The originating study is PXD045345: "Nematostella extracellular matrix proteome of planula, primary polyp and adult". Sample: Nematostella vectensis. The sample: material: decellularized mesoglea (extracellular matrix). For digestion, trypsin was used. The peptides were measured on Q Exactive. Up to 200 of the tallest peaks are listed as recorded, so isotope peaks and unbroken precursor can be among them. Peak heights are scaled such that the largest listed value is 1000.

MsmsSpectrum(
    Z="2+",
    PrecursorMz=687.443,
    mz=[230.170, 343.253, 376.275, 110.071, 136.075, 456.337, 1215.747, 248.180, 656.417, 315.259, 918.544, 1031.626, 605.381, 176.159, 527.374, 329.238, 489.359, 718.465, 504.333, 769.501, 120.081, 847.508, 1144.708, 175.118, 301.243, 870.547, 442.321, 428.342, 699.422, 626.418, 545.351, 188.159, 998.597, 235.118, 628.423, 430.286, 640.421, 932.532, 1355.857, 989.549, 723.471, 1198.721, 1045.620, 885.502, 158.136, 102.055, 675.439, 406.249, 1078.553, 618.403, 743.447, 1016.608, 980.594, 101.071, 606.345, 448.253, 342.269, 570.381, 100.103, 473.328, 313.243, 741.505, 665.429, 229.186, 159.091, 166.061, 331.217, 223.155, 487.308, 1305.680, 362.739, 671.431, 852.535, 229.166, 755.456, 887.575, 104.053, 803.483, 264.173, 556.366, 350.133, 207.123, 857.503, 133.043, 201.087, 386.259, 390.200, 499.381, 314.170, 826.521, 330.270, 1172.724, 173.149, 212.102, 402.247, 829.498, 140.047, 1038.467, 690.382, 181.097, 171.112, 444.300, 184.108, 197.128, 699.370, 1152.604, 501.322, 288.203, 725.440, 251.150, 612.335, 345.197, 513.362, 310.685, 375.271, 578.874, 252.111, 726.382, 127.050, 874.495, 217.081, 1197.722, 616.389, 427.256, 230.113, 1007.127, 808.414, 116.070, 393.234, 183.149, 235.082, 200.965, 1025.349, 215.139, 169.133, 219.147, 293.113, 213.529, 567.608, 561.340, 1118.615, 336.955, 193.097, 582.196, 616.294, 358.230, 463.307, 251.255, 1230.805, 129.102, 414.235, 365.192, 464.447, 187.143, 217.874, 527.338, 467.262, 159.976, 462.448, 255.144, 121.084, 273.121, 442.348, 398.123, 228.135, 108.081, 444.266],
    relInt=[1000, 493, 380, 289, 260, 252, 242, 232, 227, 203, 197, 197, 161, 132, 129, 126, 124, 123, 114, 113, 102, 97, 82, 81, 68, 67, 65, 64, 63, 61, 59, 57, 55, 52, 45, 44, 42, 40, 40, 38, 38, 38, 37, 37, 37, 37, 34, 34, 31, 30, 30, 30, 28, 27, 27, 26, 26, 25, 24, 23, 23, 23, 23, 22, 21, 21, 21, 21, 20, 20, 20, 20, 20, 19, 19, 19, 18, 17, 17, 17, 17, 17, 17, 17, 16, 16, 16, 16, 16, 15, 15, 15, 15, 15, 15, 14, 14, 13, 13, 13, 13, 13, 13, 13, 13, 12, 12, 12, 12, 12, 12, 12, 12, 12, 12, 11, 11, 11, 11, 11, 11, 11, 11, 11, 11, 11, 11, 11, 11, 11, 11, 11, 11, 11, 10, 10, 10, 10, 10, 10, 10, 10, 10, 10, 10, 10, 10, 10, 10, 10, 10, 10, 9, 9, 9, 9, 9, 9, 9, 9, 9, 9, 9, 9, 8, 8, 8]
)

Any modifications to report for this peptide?
Yes. Mods: a TMT 6/10/11-plex tag on the N-terminus and a TMT 6/10/11-plex tag on K8.

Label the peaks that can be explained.
376.275  y1
504.333  y2
605.381  y3
718.465  y4
847.508  y5
918.544  y6
1031.626  y7
343.253  b1
456.337  b2
527.374  b3
656.417  b4
769.501  b5
870.547  b6
998.597  b7
487.308  y2-NH3
829.498  y5-H2O
852.535  b6-H2O
980.594  b7-H2O
315.259  a1
428.342  a2
499.381  a3
628.423  a4
741.505  a5
314.170  internal IAE
427.256  internal IAEL
101.071  imm. Q
102.055  imm. E
230.170  tag ion

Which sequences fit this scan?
{"[TMT6plex]-LIAELTQK[TMT6plex]": "very high, 99%"}

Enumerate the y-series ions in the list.
y1, y2, y3, y4, y5, y6 and y7.